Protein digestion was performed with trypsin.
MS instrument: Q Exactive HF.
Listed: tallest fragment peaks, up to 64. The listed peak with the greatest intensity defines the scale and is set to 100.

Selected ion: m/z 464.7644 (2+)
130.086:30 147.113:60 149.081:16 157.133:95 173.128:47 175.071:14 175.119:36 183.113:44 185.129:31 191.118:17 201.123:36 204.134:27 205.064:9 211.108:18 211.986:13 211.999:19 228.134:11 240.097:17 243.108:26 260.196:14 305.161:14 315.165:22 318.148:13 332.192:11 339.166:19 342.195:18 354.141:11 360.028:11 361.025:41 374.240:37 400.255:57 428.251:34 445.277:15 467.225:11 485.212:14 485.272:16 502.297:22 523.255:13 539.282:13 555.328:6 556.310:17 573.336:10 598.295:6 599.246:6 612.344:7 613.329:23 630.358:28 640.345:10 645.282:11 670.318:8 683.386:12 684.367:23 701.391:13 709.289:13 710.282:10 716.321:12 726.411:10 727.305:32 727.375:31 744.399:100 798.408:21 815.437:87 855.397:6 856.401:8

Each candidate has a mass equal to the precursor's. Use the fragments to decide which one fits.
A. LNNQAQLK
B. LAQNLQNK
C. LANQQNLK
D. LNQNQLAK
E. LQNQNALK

Choice C (LANQQNLK). b and y ions with a match: 5 for A, 5 for B, 8 for C, 6 for D and 6 for E.

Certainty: near certain
Peak identities:
744.40 → y6
157.13 → a2
815.44 → y7
147.11 → y1
374.24 → y3
727.38 → y6-NH3
185.13 → b2
130.09 → y1-NH3
630.36 → y5
243.11 → int NQ
613.33 → y5-NH3
502.30 → y4
798.41 → y7-NH3
485.27 → y4-NH3
485.21 → int NQQN
260.20 → y2
228.13 → int NL